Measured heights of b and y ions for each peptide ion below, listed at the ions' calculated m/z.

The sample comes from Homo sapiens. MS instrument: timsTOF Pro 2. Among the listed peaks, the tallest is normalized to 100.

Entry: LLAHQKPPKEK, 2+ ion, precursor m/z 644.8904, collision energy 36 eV
404.250	81	y3
435.271	15	b4
501.303	100	y4
563.330	34	b5
598.356	100	y5
691.425	16	b6
726.451	38	y6
788.478	15	b7
854.509	59	y7
1062.605	15	y9

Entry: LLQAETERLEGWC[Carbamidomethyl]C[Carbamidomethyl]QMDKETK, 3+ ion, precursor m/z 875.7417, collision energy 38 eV
227.175	45	b2
248.160	35	y2
355.234	100	b3
377.203	18	y3
426.271	35	b4
471.256	50	b8++
505.298	28	y4
520.231	36	y8++
527.798	37	b9++
555.314	8	b5
592.320	19	b10++
600.246	31	y9++
620.325	31	y5
693.286	17	y10++
721.797	38	y11++
751.365	35	y6
879.424	44	y7
920.911	21	y14++
985.432	19	y15++
1035.956	46	y16++
1039.455	23	y8
1100.477	44	y17++
1135.996	35	y18++
1183.632	34	b10
1189.532	28	b19++
1199.485	17	y9
1200.025	52	y19++
1240.056	22	b20++
1240.653	8	b11
1256.567	45	y20++

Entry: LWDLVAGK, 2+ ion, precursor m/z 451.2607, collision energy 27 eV
275.171	78	y3
374.240	100	y4
415.198	63	b3
487.324	88	y5
602.351	68	y6
788.430	14	y7

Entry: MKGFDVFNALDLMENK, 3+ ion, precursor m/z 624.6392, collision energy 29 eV
261.156	24	y2
375.179	19	y6++
390.198	54	y3
413.202	22	b7++
470.223	16	b8++
505.742	33	b9++
521.239	76	y4
579.260	28	b5
619.797	9	b11++
634.323	52	y5
676.339	24	b12++
678.328	42	b6
749.350	100	y6
825.396	7	b7
862.434	54	y7
863.402	9	b15++
933.471	13	y8
939.439	48	b8
1010.476	19	b9
1047.514	7	y9
1194.582	16	y10
1238.587	29	b11

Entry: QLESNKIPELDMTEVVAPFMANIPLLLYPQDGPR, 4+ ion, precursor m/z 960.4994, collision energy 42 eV
329.193	77	y3
371.193	28	b3
444.220	42	y4
572.267	54	b5
572.279	46	y5
634.330	67	b11++
634.854	40	y11++
669.331	100	y6
691.396	39	y12++
699.850	43	b12++
700.362	20	b6
750.374	63	b13++
813.446	38	b7
814.895	17	b14++
832.395	41	y7
864.430	18	b15++
913.964	42	b16++
945.479	58	y8
949.482	38	b17++
971.516	36	y17++
1007.035	35	y18++
1039.542	35	b9
1058.563	17	y9
1071.543	41	b19++
1137.063	16	b20++
1152.626	8	b10
1171.647	21	y10
1172.582	8	b21++
1229.603	42	b22++
1267.653	40	b11
1268.700	70	y11
1381.784	8	y12
1391.214	17	b25++
1398.693	17	b12
1400.724	9	y25++
1495.827	16	y13
1566.864	8	y14

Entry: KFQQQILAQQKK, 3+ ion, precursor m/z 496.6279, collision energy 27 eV
275.208	100	y2
276.171	31	b2
403.266	55	y3
531.325	56	y4
602.362	24	y5
660.346	27	b5
715.446	40	y6
956.589	45	y8